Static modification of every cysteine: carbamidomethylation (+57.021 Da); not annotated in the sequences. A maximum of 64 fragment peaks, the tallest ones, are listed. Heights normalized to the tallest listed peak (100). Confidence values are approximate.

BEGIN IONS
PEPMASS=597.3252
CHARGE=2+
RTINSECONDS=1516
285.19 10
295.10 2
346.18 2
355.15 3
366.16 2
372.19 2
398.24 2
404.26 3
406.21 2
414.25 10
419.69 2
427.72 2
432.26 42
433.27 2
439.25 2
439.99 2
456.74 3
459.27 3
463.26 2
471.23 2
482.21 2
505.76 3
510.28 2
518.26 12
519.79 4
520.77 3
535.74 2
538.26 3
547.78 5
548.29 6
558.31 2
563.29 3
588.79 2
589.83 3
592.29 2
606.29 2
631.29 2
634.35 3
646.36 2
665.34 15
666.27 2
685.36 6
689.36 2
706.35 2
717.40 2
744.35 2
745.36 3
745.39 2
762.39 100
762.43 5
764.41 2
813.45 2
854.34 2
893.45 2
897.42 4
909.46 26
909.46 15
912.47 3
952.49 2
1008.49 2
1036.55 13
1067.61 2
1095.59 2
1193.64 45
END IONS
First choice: VGKFPFTANGR
Chance of being right: 99%
Monoisotopic mass: 1192.6353 Da | Precursor mass error: +0.5 ppm | Intensity explained: 64% | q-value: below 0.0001 | From protein: Dihydrolipoyl dehydrogenase (lpdA-2, Q57AY0) | Protein positions: 377-387 | Order not shown by the fragments: G2-K3, T7-A8, N9-R11
Fragment matches: [(285.19, "b3"), (346.18, "y3"), (414.25, "b4-H2O"), (432.26, "b4"), (518.26, "y5"), (547.78, "y10^2"), (665.34, "y6"), (745.36, "y7-NH3"), (762.39, "y7"), (909.46, "y8"), (1193.64, "precursor")]

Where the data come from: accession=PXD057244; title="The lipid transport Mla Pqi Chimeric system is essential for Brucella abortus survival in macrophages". This one is from Brucella abortus. Sample conditions: material: cell lysate; extract: Strep-tag affinity pull-down of MpcA (MagStrep XT beads). Peptides were generated by digestion with trypsin. Instrument = timsTOF Pro.